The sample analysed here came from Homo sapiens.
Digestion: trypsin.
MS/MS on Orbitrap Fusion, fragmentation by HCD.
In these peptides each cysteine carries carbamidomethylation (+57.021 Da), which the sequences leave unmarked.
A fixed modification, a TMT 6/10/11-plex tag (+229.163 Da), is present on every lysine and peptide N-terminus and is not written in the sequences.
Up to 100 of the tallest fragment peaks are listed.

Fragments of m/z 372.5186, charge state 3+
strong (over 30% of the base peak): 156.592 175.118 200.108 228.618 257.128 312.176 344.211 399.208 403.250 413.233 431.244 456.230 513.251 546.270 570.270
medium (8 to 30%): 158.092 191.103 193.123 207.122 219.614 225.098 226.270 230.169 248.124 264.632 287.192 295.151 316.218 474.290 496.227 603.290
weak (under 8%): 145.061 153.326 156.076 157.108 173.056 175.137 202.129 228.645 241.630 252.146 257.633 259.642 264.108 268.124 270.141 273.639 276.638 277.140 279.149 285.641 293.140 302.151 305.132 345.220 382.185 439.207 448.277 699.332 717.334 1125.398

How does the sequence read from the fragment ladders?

Precursor (3+) at m/z 372.5186: neutral mass 1114.534 Da.

y ladder as read from the C-terminus, with water plus a proton (19.018) as the base:
y1 175.118: +156.100 = R
y2 312.176: +137.058 = H
y3 399.208: +87.032 = S
y4 456.230: +57.022 = G
y5 513.251: +57.021 = G
y6 570.270: +57.019 = G
Taking the last y ion from MH+ leaves 545.27 = a gap (residues unknown)

b series from the N-terminal end, starting value H+ (1.007):
b1 287.192: +286.185 = G with the terminal +229.16
b2 344.211: +57.019 = G
b3 431.244: +87.033 = S
b4 546.270: +115.026 = D
b5 603.290: +57.020 = G
b ion 717.334: +114.044 = a mass that would fit N, or G + G
From the final b ion to the full peptide (MH+, water subtracted): 380.20 = a gap (residues unknown)

The sequence assigned to this spectrum is GGSDGGGSHR, and its computed mass is 1114.532 Da.

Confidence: secure, 99%
Assigned peaks: 431.244: b3 | 546.270: b4 | 175.118: y1 | 413.233: b3-18 | 456.230: y4 | 228.618: y4^2 | 403.250: a3 | 344.211: b2 | 312.176: y2 | 513.251: y5 | 257.128: y5^2 | 200.108: y3^2 | 156.592: y2^2 | 399.208: y3 | 570.270: y6 | 230.169: whole tag | 603.290: b5 | 316.218: a2 | 158.092: y1-17 | 191.103: y3-18^2 | 219.614: y4-18^2 | 225.098: SH internal | 295.151: y2-17 | 248.124: y5-18^2 | 496.227: y5-17 | 287.192: b1 | 285.641: y6^2 | 145.061: GS internal | 173.056: DG internal | 382.185: y3-17 | 157.108: y1-18 | 276.638: y6-18^2 | 717.334: b7 | 439.207: y4-17